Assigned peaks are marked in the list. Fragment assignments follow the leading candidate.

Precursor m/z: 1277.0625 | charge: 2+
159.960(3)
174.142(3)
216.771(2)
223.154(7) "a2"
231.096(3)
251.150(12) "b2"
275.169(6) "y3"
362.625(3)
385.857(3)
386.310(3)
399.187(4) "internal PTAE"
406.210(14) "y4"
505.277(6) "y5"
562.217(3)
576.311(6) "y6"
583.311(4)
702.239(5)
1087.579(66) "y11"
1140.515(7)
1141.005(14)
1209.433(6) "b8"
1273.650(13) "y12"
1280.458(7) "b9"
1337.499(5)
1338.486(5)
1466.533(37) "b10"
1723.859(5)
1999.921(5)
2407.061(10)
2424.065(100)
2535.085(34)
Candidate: HLC[+305.0682]GDTNYAWPTAEIAVMGAK (prob. 35%)
Measured neutral mass: 2552.110 Da

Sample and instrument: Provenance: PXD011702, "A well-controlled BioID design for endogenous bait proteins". The biological material was derived from Homo sapiens. Recorded for this sample: strain: HCT116; material: cells; treatment: doxorubicin and biotin; dose: doxorubicin 1 µM; biotin 50 µM; time: 24 h; medium: McCoy's 5A with dialyzed FBS; extract: streptavidin enrichment of biotinylated proteins. The enzyme used for digestion was trypsin. Analysis was carried out on Q Exactive. These are deconvoluted peaks, so an ion of higher charge, the precursor included, can appear at its 1+ m/z.